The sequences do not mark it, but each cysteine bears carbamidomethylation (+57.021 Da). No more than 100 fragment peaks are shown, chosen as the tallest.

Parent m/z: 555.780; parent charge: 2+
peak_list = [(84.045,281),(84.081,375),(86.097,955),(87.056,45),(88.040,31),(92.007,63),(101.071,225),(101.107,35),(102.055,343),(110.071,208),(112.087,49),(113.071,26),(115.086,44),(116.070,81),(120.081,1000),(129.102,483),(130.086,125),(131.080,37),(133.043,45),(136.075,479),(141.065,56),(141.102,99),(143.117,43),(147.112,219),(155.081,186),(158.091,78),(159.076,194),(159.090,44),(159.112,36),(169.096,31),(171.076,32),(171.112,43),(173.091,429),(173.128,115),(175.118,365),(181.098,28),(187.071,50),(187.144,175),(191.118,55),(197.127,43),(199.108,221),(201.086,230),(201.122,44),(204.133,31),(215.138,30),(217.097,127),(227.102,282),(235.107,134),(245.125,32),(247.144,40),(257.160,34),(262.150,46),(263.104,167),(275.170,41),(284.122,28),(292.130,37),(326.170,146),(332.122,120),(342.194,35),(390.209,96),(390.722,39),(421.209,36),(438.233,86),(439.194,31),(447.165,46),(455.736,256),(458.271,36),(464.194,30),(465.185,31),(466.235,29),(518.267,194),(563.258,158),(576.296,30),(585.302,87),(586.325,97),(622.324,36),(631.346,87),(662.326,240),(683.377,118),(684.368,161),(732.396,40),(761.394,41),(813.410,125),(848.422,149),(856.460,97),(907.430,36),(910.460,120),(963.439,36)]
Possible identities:
#1 AEPEVFYQK, highly likely, 90%
Calculated mass: 1109.5393 Da
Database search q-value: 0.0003
Neutral mass: 1109.545 Da
Stretches of unproven order: A1-E2
Annotation:
* 84.045 = immonium E-H2O
* 84.081 = immonium K-NH3
* 101.071 = immonium Q
* 101.107 = immonium K
* 102.055 = immonium E
* 120.081 = immonium F
* 129.102 = y1-H2O
* 130.086 = y1-NH3
* 136.075 = immonium Y
* 147.112 = y1
* 173.091 = a2
* 201.086 = b2
* 257.160 = y2-H2O
* 275.170 = y2
* 326.170 = PEV internal
* 421.209 = y3-NH3
* 438.233 = y3
* 439.194 = FYQ internal
* 455.736 = y7²⁺
* 585.302 = y4
* 684.368 = y5
* 813.410 = y6
* 910.460 = y7
Probably co-isolated: KYEM[Oxidation]FSQTLQQSR/3 at m/z 554.60, with y1 175.118, y2 262.150, y3 390.209, y4 518.267, y5 631.346, y6 732.396

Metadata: Source organism: Phaeocystis antarctica. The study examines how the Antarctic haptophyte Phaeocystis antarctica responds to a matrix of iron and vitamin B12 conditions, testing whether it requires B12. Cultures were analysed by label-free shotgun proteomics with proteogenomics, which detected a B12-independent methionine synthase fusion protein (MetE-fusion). Protease for the digest: trypsin. These spectra were measured on Q Exactive.